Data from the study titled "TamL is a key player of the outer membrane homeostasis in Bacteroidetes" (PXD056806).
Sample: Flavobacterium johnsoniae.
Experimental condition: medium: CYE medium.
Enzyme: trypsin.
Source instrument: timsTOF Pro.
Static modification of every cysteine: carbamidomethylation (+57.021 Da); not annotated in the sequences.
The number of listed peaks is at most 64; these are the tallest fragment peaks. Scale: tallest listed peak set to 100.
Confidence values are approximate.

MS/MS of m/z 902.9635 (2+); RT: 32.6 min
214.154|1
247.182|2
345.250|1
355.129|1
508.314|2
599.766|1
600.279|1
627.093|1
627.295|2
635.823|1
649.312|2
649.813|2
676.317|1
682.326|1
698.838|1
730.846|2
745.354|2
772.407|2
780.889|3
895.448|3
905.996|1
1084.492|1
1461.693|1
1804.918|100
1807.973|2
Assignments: 214.154 (a3), 345.250 (y3), 508.314 (y4), 599.766 (b11 2+), 649.312 (b12 2+), 649.813 (b12 2+ M+1), 730.846 (b13 2+), 1084.492 (b10), 1804.918 (precursor)
Possible sequences:
1. AGIEEQDANRNVYVVK (90%)
Modified residues: none; Formula: C77H125N23O27; Calculated monoisotopic mass: 1803.9115 Da; Mass error: +0.5 ppm; Share of listed intensity explained: 82%; Bond coverage: 4 of 15; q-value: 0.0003; Protein match: Multifunctional fusion protein (fabZ, A5FFU1); Residues: 120-135; Measured neutral mass: 1803.912 Da; Order not shown by the fragments: A1-R10, V14-K16